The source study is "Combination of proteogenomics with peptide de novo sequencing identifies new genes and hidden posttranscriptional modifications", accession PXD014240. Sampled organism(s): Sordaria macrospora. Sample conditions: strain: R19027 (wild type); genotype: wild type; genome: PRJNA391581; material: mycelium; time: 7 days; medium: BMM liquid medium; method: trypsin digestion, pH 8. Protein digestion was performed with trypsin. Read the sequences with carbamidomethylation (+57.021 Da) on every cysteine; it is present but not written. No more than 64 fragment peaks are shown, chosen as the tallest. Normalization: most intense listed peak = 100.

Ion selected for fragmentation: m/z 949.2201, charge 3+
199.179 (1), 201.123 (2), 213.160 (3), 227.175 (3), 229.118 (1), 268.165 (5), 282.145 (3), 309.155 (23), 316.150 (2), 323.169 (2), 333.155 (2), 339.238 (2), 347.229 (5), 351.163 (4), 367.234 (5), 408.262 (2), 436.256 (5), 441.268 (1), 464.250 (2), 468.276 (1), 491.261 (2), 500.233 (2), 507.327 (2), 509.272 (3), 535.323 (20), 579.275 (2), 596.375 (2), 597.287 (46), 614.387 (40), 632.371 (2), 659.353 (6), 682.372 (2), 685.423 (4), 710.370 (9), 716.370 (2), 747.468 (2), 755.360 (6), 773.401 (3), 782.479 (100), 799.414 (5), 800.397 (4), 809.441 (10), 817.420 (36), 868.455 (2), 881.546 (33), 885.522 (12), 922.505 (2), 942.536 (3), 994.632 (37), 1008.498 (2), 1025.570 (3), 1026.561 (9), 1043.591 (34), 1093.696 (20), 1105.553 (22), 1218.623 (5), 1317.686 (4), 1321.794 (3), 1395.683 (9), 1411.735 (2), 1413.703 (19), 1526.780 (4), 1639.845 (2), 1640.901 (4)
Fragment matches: y3 +VTK (347.229); y6 +PGI (614.387); y7 +A (685.423); y8 +P (782.479); y9 +V (881.546); y9^2 (441.268); y10 +I (994.632); y11 +V (1093.696); y13 +DI (1321.794); b2 +IL (227.175); b5 +PPN (535.323); b6 +P (632.371); b9 +PGV (885.522); b10 +G (942.536); b11 +T (1043.591); b15 (1411.735); b17 +LD (1639.845); y6-18 (596.375); b11-18 (1025.570); b11-17 (1026.561); a2 (199.179); a5 (507.327); internal SL (201.123); internal IV (213.160); internal LD (229.118); internal VPA (268.165); internal PPS (282.145); internal PPN (309.155); internal SLD (316.150); internal PAPG (323.169); internal PGIV (367.234); internal PAPGI (436.256); internal PSSLD (500.233); internal PPGVGT (509.272); internal PPSSLD (597.287)
Candidate peptides:
1. ILPPNPPGVGTPPSSLDIVIVPAPGIVTK [99%]
Formula: C133H221N31O37 | Calculated mass: 2844.6365 Da | Error: +0.7 ppm | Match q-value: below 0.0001 | Source protein: DUF7779 domain-containing protein (SMACR_12808, A0A8S8ZJ90) | Protein's organism: Sordaria macrospora | Residues the ladder does not order: P3-N5, P7-V9, P12-S15, P24-I26, V27-K29